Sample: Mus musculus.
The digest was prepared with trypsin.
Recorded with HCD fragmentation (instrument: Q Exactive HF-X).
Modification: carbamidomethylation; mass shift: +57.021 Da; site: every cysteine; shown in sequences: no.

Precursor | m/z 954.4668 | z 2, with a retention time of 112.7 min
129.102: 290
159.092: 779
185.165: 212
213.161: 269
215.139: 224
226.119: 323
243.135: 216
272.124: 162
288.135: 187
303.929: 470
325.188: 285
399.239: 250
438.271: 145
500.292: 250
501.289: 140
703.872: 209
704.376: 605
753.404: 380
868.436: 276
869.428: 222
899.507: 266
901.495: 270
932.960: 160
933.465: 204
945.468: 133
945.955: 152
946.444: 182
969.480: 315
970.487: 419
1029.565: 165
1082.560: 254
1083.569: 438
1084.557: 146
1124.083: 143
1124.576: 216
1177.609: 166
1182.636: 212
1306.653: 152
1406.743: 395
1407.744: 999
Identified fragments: 129.102 is y1-H2O, 159.092 is Imm-W, 868.436 is y14²⁺, 901.495 is y7, 945.468 is parent-H2O²⁺, 945.955 is parent-NH3²⁺, 1177.609 is y9, 1306.653 is y10
Candidate: (carb)-EATEKEFEPLLNWMK
Estimated confidence: 20%
Close rivals: EATEK(carb)EFEPLLNWMK, 15%
The fragments leave the site open.
Precursor neutral mass: 1906.919 Da